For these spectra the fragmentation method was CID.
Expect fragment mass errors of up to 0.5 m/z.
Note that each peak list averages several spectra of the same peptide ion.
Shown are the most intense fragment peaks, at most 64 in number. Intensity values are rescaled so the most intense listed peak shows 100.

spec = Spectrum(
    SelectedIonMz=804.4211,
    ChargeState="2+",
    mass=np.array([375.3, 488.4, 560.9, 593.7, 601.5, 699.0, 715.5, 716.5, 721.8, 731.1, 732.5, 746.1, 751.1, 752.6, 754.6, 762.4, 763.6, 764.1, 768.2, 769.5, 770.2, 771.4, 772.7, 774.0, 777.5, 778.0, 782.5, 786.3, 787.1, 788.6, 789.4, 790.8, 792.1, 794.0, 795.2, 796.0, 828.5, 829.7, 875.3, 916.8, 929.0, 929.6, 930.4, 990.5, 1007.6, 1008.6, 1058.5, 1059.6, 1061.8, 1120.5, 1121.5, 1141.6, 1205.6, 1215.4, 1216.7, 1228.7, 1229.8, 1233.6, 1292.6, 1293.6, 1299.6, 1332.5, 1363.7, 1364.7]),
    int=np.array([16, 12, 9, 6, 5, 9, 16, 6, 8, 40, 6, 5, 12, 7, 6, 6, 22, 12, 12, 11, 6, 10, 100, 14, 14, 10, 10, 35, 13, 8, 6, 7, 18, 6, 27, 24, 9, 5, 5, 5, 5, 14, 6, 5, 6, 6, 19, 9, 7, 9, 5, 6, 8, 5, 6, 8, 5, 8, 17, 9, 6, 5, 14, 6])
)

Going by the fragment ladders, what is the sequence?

A neutral mass of 1606.828 Da follows from the precursor at m/z 804.4211 with charge 2+.

Take water plus a proton (19.018) as the start and read the y series from the C-terminus:
y(n) 375.3: +356.3 = unidentified residues
y(n) 488.4: +113.1 = L/I
y(n) 601.5: +113.1 = L/I
y(n) 715.5: +114.0 = N
y(n) 828.5: +113.0 = L/I
y(n) 929.6: +101.1 = T
y(n) 1058.5: +128.9 = E
y(n) 1205.6: +147.1 = perhaps F, or M(+15.99)
y(n) 1292.6: +87.0 = S
y(n) 1363.7: +71.1 = A
From the last y ion to the intact peptide (MH+): 244.1 = a gap consistent with D + E, or F + P, or L/I + M, or M(+15.99) + P

b series, N-terminal residue first, counted from a proton (1.007):
b(n) 1007.6: +1006.6 = unidentified residues
b(n) 1120.5: +112.9 = L/I
b(n) 1233.6: +113.1 = L/I
Whole peptide (MH+, less water) minus the last b ion: 356.2 = unidentified residues

The steps fix {244.1}AS{147.1}ETLNLL{356.3}, where a mass stands for residues that they leave open. Any L could be I.

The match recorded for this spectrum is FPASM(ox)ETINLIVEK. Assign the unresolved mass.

Gap 244.1 -> FP (244.121)
Gap 147.1 -> M(ox) (147.035)
Gap 356.3 -> VEK (356.206)
Calculated mass 1606.828 Da; observed 1606.828 Da.

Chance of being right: 0.99
Annotation:
y3 375.3
y4 488.4
y5 601.5
y6 715.5
y7 828.5
y8 929.6
y9 1058.5
y10 1205.6
y11 1292.6
y12 1363.7
y13++ 731.1
b9 1007.6
b10 1120.5
b11 1233.6
b7-H2O 762.4
b9-NH3 990.5
b11-NH3 1216.7
y6 iso1 716.5
y8 iso1 930.4
y9 iso1 1059.6
b10 iso1 1121.5
y11 iso1 1293.6
y12 iso1 1364.7